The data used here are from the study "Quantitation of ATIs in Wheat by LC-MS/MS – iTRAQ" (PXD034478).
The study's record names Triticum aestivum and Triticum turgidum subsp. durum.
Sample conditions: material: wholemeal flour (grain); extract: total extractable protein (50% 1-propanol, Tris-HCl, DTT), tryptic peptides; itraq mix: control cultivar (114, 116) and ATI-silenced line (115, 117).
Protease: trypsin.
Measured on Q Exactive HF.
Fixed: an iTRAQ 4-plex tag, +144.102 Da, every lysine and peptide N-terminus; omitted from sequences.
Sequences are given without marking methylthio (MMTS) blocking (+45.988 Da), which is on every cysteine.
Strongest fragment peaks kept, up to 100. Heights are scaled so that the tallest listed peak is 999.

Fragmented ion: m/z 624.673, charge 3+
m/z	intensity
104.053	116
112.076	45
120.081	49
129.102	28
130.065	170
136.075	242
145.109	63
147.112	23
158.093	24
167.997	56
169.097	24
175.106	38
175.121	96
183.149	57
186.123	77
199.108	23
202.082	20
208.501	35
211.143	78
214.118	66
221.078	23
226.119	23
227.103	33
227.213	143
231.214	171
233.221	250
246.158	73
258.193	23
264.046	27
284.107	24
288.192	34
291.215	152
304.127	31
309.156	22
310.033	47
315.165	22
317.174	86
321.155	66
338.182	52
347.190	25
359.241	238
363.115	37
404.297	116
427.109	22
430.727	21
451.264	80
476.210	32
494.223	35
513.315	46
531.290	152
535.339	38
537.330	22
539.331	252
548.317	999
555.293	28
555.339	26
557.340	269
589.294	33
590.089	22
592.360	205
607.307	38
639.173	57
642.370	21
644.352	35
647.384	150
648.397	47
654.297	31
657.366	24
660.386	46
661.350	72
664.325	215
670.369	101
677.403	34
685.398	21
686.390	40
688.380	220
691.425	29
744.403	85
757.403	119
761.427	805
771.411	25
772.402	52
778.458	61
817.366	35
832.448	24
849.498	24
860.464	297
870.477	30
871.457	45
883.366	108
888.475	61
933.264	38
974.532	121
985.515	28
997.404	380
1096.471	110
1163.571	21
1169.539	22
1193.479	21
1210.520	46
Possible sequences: {"ICSIGPVYASVGMLK": 0.99}
Chemical formula: C78[13C]6H142N18[15N]2O21S3
Cleavages seen: 11 of 14
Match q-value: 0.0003
Neutral mass: 1870.997 Da
Residues whose order the peaks leave open: C2-S3, P6-Y8
Peak labels:
imm(M) 104.05
imm(Y) 136.08
tag ion 145.11
b1 258.19
y1 291.22
internal ASVG 315.17
y2 404.30
b3-H2O 476.21
b3 494.22
y3 535.34
b4-H2O 589.29
y4 592.36
b4 607.31
b5 664.33
y5 691.43
y6-NH3 761.43
y6 778.46
y7 849.50
b10-H2O 1163.57